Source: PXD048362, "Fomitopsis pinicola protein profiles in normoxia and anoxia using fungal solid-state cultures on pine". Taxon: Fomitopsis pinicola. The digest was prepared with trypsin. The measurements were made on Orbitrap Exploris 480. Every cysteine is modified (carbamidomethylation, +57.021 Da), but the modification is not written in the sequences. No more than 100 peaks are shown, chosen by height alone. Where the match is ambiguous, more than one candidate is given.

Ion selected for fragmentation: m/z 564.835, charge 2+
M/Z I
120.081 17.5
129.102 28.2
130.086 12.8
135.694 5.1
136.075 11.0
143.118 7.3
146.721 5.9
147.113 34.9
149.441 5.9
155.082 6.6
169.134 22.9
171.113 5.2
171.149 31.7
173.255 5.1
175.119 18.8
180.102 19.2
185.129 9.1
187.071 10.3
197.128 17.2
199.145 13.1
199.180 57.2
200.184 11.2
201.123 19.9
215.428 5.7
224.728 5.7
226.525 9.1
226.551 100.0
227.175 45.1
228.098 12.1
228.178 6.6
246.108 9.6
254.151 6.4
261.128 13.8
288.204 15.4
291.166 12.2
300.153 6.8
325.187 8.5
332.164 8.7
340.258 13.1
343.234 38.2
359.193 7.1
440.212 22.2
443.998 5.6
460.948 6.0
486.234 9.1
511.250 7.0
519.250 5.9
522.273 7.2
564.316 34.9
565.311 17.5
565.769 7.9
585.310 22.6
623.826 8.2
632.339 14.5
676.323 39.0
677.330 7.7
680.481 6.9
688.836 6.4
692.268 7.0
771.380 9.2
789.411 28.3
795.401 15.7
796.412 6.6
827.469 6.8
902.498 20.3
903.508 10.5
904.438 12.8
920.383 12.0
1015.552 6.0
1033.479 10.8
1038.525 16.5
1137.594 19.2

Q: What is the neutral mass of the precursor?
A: Applying (m/z − 1.00728) × 2 yields 1127.655 Da.

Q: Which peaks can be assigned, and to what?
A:
147.11	y1
291.17	y3
676.32	y7
789.41	y8
902.50	y9
227.18	b2
340.26	b3
129.10	y1-H2O
130.09	y1-NH3
199.18	a2
200.18	a2 13C
228.18	b2 13C
677.33	y7 13C
903.51	y9 13C

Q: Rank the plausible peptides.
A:
1. LLLLGQAESGK | fairly high
Probable second peptide in the scan: VVSSAIVDKYIGESAR, charge 3, m/z 565.31; its peaks: y1 175.12, b2 199.15, y5 519.25, y6 632.34, y7 795.40, y9 1038.53, y10 1137.59